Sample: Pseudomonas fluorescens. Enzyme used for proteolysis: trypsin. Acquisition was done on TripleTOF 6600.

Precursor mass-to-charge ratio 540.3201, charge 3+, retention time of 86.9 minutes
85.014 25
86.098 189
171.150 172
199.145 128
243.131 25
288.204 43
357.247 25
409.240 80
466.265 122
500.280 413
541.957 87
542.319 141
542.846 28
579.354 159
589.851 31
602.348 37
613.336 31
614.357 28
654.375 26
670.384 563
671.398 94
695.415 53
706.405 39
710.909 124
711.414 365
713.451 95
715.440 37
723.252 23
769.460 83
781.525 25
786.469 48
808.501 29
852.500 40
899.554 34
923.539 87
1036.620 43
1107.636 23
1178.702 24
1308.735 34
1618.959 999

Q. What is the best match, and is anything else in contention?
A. VVIEAALDLGHVVVGK
Match probability: 0.99

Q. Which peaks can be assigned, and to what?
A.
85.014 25 none
86.098 189 Imm-L/I
171.150 172 a2
199.145 128 b2
243.131 25 none
288.204 43 none
357.247 25 none
409.240 80 none
466.265 122 none
500.280 413 none
541.957 87 none
542.319 141 none
542.846 28 none
579.354 159 none
589.851 31 y12^2
602.348 37 none
613.336 31 none
614.357 28 none
654.375 26 y13^2
670.384 563 none
671.398 94 none
695.415 53 y7
706.405 39 none
710.909 124 y14^2
711.414 365 none
713.451 95 none
715.440 37 none
723.252 23 none
769.460 83 none
781.525 25 none
786.469 48 none
808.501 29 y8
852.500 40 none
899.554 34 none
923.539 87 y9
1036.620 43 y10
1107.636 23 y11
1178.702 24 y12
1308.735 34 none
1618.959 999 parent

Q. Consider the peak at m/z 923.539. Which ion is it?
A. The identity of the m/z 923.539 peak is y9: the last 9 residues (DLGHVVVGK), charge 1+.

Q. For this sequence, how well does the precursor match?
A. The deviation from the calculated m/z of 540.3224 is -4.3 ppm.

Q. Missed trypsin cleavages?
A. None.